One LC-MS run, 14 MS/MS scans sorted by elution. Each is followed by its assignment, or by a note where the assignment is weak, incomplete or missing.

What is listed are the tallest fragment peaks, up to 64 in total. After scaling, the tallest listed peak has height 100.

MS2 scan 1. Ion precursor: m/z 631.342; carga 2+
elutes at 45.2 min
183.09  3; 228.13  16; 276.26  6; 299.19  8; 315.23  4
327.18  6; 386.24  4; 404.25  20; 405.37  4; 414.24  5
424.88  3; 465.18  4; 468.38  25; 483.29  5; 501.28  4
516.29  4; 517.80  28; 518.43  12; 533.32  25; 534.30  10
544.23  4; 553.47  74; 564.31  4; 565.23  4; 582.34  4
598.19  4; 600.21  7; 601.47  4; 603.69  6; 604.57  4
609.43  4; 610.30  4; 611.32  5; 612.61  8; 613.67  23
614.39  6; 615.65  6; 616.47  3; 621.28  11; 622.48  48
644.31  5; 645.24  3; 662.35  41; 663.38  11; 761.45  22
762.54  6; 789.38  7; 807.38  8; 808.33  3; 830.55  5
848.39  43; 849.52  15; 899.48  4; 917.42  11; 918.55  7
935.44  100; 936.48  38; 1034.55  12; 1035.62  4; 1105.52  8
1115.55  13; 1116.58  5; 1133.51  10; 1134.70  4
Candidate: GVAVSSVEETRK
Posterior probability: 0.99
Bond coverage: 9 of 11 | Source protein: Succinate--CoA ligase [ADP-forming] subunit beta, mitochondrial (KIW84_061735, A0A9D4W4K5) | Position in protein: 49-60
Peak labels: y3+ = 404.25; y4+ = 533.32; y5+ = 662.35; y6+ = 761.45; y7+ = 848.39; y7++ = 424.88; y8+ = 935.44; y8++ = 468.38; y9+ = 1034.55; y9++ = 517.80; y10+ = 1105.52; y10++ = 553.47; b3+ = 228.13; b4+ = 327.18; b5+ = 414.24; b6+ = 501.28; b7+ = 600.21; b11+ = 1115.55; y4-NH3+ = 516.29; y5-H2O+ = 644.31; y8-H2O+ = 917.42; b6-H2O+ = 483.29; b7-H2O+ = 582.34; a4+ = 299.19; precursor-H2O++ = 622.48; y3+ 13C = 405.37; y4+ 13C = 534.30; y5+ 13C = 663.38; y6+ 13C = 762.54; y7+ 13C = 849.52; y8-H2O+ 13C = 918.55; y8+ 13C = 936.48; y9+ 13C = 1035.62; b11+ 13C = 1116.58

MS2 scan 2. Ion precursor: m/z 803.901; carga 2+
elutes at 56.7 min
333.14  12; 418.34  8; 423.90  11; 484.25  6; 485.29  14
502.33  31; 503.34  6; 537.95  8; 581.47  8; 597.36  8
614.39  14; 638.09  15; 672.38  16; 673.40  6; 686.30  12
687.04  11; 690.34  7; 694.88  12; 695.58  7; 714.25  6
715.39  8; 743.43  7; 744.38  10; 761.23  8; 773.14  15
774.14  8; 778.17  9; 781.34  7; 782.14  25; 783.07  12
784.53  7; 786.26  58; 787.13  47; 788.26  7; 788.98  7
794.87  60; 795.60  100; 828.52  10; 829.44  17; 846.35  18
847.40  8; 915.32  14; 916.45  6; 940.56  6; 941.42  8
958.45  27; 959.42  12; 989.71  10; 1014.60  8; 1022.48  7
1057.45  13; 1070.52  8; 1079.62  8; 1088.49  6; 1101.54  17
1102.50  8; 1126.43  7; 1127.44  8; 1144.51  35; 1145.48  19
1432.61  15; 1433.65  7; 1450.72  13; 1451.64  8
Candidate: FANISVENTEGNRR
Posterior probability: 0.99
Bond coverage: 7 of 13 | Source protein: Fructose-bisphosphate aldolase (KIW84_062169, A0A9D4W6D8) | Position in protein: 76-89
Peak labels: y4+ = 502.33; y7+ = 846.35; y7++ = 423.90; y9++ = 537.95; y10++ = 581.47; y11++ = 638.09; y12++ = 694.88; b3+ = 333.14; b7+ = 761.23; b13+ = 1432.61; y4-H2O+ = 484.25; y4-NH3+ = 485.29; y6-H2O+ = 714.25; y6-NH3+ = 715.39; y7-NH3+ = 829.44; y9-NH3+ = 1057.45; b6-H2O+ = 614.39; b7-H2O+ = 743.43; b7-NH3+ = 744.38; b10-NH3+ = 1088.49; a4+ = 418.34; b9-H2O+ or y8-NH3+ = 958.45; b11-H2O+ or y10-NH3+ = 1144.51; precursor-H2O++ = 794.87; y4+ 13C = 503.34; y7+ 13C = 847.40; b13+ 13C = 1433.65

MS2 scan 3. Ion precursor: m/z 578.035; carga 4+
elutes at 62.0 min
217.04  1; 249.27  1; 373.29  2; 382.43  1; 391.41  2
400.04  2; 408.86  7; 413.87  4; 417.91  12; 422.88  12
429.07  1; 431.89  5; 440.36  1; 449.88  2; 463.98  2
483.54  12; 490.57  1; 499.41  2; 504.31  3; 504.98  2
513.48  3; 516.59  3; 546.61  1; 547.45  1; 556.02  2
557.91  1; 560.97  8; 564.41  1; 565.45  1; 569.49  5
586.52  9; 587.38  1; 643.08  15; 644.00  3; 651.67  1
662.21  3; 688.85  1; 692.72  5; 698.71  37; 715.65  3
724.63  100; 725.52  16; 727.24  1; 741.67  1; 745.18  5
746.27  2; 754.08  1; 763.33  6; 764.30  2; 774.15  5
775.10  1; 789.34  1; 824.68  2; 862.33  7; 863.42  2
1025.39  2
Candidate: SESRSDTVYLPRDESFGHVK
Posterior probability: 0.99
Bond coverage: 6 of 19
Peak labels: y10++ = 586.52; y10+++ = 391.41; y12++ = 724.63; y12+++ = 483.54; y13++ = 774.15; y14++ = 824.68; y18+++ = 698.71; b6+ = 662.21; b7+ = 763.33; b8+ = 862.33; b8++ = 431.89; b9++ = 513.48; b10-H2O++ = 560.97; b8-H2O++ or y11-H2O+++ = 422.88; y11++ or b17+++ = 643.08; b7+ 13C = 764.30; b8+ 13C = 863.42

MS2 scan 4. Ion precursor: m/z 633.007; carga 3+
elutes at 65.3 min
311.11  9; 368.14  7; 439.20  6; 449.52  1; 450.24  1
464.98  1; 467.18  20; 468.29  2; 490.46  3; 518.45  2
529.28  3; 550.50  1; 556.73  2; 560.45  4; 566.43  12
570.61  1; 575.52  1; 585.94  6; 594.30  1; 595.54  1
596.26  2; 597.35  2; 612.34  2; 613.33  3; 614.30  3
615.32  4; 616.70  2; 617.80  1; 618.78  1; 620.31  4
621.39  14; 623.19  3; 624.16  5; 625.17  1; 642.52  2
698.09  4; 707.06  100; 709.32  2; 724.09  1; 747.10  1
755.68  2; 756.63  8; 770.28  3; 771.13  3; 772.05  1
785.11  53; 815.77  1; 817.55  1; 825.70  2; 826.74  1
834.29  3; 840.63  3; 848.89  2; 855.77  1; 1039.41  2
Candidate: EAQGVEIIEGNGGPGTIKK
Posterior probability: 0.90
Bond coverage: 6 of 18
Peak labels: y12++ = 585.94; y13++ = 642.52; y14++ = 707.06; y15++ = 756.63; y16++ = 785.11; y17++ = 848.89; y17+++ = 566.43; b3-H2O+ = 311.11; b4-H2O+ = 368.14; b5-H2O+ = 467.18

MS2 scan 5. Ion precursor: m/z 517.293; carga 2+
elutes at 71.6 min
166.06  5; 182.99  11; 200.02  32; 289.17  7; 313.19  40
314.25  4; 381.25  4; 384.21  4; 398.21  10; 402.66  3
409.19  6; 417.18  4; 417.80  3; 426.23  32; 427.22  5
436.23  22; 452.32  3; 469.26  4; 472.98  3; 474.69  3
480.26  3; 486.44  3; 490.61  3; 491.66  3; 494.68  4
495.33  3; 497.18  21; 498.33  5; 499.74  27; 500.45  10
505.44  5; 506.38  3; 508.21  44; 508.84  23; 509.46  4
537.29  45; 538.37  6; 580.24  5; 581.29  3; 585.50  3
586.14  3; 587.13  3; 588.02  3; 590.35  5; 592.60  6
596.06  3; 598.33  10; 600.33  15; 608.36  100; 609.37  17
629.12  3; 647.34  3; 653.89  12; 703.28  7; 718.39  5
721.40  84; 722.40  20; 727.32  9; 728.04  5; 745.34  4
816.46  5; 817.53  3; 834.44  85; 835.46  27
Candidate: AQLIATFNR
Posterior probability: 0.99
Bond coverage: 6 of 8
Peak labels: y2+ = 289.17; y3+ = 436.23; y4+ = 537.29; y5+ = 608.36; y6+ = 721.40; y7+ = 834.44; b2+ = 200.02; b3+ = 313.19; b4+ = 426.23; b5+ = 497.18; b6+ = 598.33; b7+ = 745.34; y5-H2O+ = 590.35; y7-H2O+ = 816.46; b2-NH3+ = 182.99; b5-NH3+ = 480.26; b7-H2O+ = 727.32; precursor-H2O++ = 508.21; b4+ 13C = 427.22; b5+ 13C = 498.33; y4+ 13C = 538.37; y5+ 13C = 609.37; y6+ 13C = 722.40; y7+ 13C = 835.46

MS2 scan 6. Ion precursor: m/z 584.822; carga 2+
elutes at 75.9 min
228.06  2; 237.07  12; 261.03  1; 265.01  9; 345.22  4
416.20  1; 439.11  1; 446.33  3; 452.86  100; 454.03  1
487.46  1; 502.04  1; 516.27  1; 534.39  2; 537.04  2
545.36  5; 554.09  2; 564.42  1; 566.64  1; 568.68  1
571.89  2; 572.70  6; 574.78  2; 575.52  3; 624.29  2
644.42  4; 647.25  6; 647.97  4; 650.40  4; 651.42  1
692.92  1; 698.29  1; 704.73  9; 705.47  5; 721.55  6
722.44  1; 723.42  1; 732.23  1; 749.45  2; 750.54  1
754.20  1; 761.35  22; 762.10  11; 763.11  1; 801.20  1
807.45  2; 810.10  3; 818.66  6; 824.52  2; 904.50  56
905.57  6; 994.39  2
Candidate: TYPYVVTGIR
Posterior probability: 0.99
Bond coverage: 6 of 9 | Source protein: Carbonic anhydrase (KIW84_053353, A0A9D5AIP4) | Position in protein: 211-220
Peak labels: y3+ = 345.22; y4+ = 446.33; y5+ = 545.36; y6+ = 644.42; y8+ = 904.50; y8++ = 452.86; y9++ = 534.39; b2+ = 265.01; b5+ = 624.29; b7+ = 824.52; b6-H2O+ = 705.47; a2+ = 237.07; y8+ 13C = 905.57

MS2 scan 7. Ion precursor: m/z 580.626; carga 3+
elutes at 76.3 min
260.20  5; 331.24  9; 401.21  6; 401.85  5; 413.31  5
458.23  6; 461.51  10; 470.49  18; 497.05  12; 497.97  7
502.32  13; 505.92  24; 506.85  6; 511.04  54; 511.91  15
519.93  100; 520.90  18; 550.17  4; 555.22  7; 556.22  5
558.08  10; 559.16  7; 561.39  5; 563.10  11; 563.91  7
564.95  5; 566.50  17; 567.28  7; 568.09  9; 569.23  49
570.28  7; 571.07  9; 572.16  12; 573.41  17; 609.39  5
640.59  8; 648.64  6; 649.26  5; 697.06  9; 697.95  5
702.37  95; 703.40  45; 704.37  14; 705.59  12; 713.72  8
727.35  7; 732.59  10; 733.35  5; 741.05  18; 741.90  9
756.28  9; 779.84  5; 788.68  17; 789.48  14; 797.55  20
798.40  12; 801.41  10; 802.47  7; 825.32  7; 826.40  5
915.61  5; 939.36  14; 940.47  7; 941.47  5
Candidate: VHGWETDNVEEIAIK
Posterior probability: 0.99
Bond coverage: 8 of 14 | Source protein: Adenosine kinase (KIW84_061963, A0A9D5A7P3) | Position in protein: 229-243
Peak labels: y2+ = 260.20; y3+ = 331.24; y5+ = 573.41; y6+ = 702.37; y7+ = 801.41; y7++ = 401.21; y8+ = 915.61; y8++ = 458.23; y10++ = 566.50; b5+ = 609.39; b7+ = 825.32; b7++ = 413.31; b8+ = 939.36; b8++ = 470.49; b9++ = 519.93; b13++ = 741.05; b14++ = 797.55; y6+ 13C = 703.40; b8+ 13C = 940.47

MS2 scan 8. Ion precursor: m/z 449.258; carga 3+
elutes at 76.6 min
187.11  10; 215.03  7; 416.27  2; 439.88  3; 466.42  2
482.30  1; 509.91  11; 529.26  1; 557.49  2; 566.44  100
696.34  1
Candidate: TILSFRVPEQR
Posterior probability: 0.90
Bond coverage: 4 of 10 | Source protein: Mitochondrial porin (KIW84_011940, A0A9D5BGC6) | Position in protein: 92-102
Peak labels: y4+ = 529.26; y7++ = 466.42; y8++ = 509.91; y9++ = 566.44; b2+ = 215.03; a2+ = 187.11

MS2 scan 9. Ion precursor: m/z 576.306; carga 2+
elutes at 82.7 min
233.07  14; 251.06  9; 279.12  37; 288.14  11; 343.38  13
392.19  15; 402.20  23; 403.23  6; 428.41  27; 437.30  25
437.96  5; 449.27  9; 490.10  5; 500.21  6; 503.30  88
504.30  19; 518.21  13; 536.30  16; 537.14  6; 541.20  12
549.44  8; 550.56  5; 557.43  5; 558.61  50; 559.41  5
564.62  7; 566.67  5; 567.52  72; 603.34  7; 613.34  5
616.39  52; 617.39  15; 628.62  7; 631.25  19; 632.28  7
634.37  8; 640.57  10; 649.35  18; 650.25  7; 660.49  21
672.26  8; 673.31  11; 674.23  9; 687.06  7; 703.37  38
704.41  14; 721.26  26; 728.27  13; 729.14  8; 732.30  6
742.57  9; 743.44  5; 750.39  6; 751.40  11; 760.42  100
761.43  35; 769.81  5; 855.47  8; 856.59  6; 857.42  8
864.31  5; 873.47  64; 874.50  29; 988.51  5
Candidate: YDLGSITNLR
Posterior probability: 0.99
Bond coverage: 8 of 9 | Source protein: Malectin-like domain-containing protein (KIW84_045978, A0A9D5AUW1) | Position in protein: 196-205
Peak labels: y2+ = 288.14; y3+ = 402.20; y4+ = 503.30; y5+ = 616.39; y6+ = 703.37; y7+ = 760.42; y8+ = 873.47; y8++ = 437.30; y9+ = 988.51; b2+ = 279.12; b3+ = 392.19; b4+ = 449.27; b5+ = 536.30; b6+ = 649.35; b7+ = 750.39; b8+ = 864.31; y6-H2O++ = 343.38; y8-H2O+ = 855.47; y8-H2O++ = 428.41; b5-H2O+ = 518.21; b6-H2O+ = 631.25; b7-H2O+ = 732.30; a2+ = 251.06; precursor-H2O++ = 567.52; y3+ 13C = 403.23; y4+ 13C = 504.30; b5+ 13C = 537.14; y5+ 13C = 617.39; b6-H2O+ 13C = 632.28; b6+ 13C = 650.25; y6+ 13C = 704.41; y7+ 13C = 761.43; y8+ 13C = 874.50

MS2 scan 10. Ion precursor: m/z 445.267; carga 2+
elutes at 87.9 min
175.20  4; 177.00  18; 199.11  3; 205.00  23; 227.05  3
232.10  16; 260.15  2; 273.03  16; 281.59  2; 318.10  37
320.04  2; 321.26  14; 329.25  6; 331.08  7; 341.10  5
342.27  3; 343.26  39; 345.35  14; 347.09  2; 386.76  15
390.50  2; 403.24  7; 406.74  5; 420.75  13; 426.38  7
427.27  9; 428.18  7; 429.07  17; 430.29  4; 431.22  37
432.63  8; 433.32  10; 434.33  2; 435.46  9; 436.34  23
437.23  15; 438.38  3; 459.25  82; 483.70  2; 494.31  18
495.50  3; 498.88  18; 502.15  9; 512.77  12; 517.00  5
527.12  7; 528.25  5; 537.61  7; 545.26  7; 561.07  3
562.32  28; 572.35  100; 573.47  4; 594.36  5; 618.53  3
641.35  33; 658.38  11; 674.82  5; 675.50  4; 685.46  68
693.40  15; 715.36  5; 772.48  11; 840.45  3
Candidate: GFLINIGR
Posterior probability: 0.50
Close rivals: GFLLNLGR (prob. 0.50)
Mass alone cannot separate the I and L versions.
Peak labels for the leading candidate: y1+ = 175.20; y2+ = 232.10; y3+ = 345.35; y4+ = 459.25; y5+ = 572.35; y6+ = 685.46; y6++ = 343.26; b2+ = 205.00; b3+ = 318.10; b4+ = 431.22; b5+ = 545.26; b6+ = 658.38; b7+ = 715.36; b6-NH3+ = 641.35; a2+ = 177.00; a4+ = 403.24; precursor-H2O++ = 436.34; y5+ 13C = 573.47

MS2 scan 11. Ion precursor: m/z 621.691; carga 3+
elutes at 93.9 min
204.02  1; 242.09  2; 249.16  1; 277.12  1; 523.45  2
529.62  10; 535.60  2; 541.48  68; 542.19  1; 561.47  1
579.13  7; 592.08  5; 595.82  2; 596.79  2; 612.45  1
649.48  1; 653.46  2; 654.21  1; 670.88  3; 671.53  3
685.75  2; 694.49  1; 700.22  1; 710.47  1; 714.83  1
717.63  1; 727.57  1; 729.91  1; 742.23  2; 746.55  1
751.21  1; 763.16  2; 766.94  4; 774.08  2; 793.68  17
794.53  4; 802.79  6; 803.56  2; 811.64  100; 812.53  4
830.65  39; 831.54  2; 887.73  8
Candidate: GAIPALPKEEDALKLINA
Posterior probability: 0.99
Bond coverage: 6 of 17 | Source protein: fructokinase (KIW84_057973, A0A9D4X4P7) | Position in protein: 312-329
Peak labels: y6+ = 671.53; y12++ = 670.88; y15++ = 811.64; y15+++ = 541.48; y16+++ = 579.13; b3+ = 242.09; b16++ = 830.65; b17++ = 887.73; b17+++ = 592.08

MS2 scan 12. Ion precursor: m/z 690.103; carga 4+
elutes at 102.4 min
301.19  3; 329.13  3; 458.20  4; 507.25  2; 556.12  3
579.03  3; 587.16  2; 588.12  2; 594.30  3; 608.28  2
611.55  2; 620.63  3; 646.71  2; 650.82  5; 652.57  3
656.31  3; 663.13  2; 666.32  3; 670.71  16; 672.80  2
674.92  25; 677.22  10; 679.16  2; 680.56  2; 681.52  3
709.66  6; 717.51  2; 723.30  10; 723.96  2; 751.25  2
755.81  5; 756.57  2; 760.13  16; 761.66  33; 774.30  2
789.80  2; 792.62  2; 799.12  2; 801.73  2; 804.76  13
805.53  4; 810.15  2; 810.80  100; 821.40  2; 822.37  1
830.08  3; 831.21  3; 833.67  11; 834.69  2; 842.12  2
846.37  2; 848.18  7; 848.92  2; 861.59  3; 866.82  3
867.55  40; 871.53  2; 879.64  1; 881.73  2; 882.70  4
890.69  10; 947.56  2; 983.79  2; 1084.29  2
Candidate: GTGLFDSNWNFTNFSPEKVVELKK
Posterior probability: 0.99
Bond coverage: 11 of 23
Peak labels: y10++ = 579.03; y11++ = 652.57; y12++ = 709.66; y13++ = 760.13; y14++ = 833.67; y15++ = 890.69; y16++ = 983.79; y18++ = 1084.29; y18+++ = 723.30; y19+++ = 761.66; y20+++ = 810.80; y22+++ = 867.55; b4+ = 329.13; b12++ = 670.71; b5-H2O+ = 458.20; b8-H2O+ = 774.30; y20-H2O+++ or y20-NH3+++ = 804.76

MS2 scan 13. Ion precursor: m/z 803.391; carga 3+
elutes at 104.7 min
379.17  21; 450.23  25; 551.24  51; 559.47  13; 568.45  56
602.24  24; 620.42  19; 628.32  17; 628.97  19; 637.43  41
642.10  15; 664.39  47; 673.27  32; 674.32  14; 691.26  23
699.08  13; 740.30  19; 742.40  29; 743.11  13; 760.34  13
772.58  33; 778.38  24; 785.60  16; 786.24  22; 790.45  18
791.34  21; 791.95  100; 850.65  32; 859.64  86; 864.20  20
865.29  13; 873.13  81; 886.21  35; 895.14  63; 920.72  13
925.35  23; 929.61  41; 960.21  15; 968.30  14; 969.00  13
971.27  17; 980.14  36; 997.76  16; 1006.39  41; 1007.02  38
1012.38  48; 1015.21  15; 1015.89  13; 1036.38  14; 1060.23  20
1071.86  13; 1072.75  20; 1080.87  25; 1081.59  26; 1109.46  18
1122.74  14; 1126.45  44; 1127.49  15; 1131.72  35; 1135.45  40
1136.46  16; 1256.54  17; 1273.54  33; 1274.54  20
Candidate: ATVNSFASSGNVFNSNFITAMTK
Posterior probability: 0.99
Bond coverage: 16 of 22 | Source protein: Peroxidase (KIW84_042540, A0A9D4XB92) | Position in protein: 291-313
Peak labels: y3+ = 379.17; y4+ = 450.23; y5+ = 551.24; y6+ = 664.39; y8+ = 925.35; y9+ = 1012.38; y10+ = 1126.45; y11+ = 1273.54; y11++ = 637.43; y14++ = 772.58; y16++ = 859.64; y17++ = 895.14; y18++ = 968.30; b7+ = 691.26; b8+ = 778.38; b11+ = 1036.38; b12+ = 1135.45; b12++ = 568.45; b14++ = 699.08; b15++ = 742.40; b17++ = 873.13; b18++ = 929.61; b19++ = 980.14; b20++ = 1015.89; b21++ = 1080.87; b22++ = 1131.72; y11-NH3+ = 1256.54; b6-H2O+ = 602.24; b7-H2O+ = 673.27; b8-H2O+ = 760.34; b16-H2O++ = 790.45; b20-H2O++ = 1006.39; y10-NH3+ or y21-H2O++ = 1109.46; b7-H2O+ 13C = 674.32; y10+ 13C = 1127.49; b12+ 13C = 1136.46; y11+ 13C = 1274.54

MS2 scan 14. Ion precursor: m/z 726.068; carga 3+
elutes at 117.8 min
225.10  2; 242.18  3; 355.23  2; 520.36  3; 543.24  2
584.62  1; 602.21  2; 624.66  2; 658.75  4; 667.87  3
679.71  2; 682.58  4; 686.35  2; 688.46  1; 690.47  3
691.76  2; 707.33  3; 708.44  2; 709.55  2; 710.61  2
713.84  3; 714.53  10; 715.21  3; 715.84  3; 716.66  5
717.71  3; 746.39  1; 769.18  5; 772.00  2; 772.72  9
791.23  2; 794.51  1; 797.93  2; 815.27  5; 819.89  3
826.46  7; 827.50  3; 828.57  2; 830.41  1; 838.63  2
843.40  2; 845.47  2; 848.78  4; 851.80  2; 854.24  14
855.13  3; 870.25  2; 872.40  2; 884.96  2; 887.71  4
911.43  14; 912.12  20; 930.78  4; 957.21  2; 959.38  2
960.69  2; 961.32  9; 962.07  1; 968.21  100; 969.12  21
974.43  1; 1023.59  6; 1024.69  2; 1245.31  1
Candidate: LQLDYLDLYLVHFPVATR
Posterior probability: 0.99
Bond coverage: 9 of 17 | Source protein: NADP-dependent D-sorbitol-6-phosphate dehydrogenase (KIW84_074173, A0A9D4VRL4) | Position in protein: 108-125
Peak labels: y5+ = 543.24; y6+ = 690.47; y9++ = 520.36; y11++ = 658.75; y12++ = 715.84; y13++ = 772.72; y14++ = 854.24; y15++ = 911.43; y16++ = 968.21; b2+ = 242.18; b2-NH3+ = 225.10

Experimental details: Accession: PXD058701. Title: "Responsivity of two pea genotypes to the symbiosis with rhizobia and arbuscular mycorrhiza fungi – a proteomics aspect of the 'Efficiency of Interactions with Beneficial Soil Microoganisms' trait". Sampled organism(s): Lathyrus oleraceus. The sample: strain: k-3358 (low responsive); material: root; treatment: non-inoculated control; time: 4 weeks growth; medium: non-sterile soil. Cleaved with trypsin. Instrument and fragmentation method: LTQ Orbitrap, CID. Expect fragment mass errors of up to 0.5 m/z.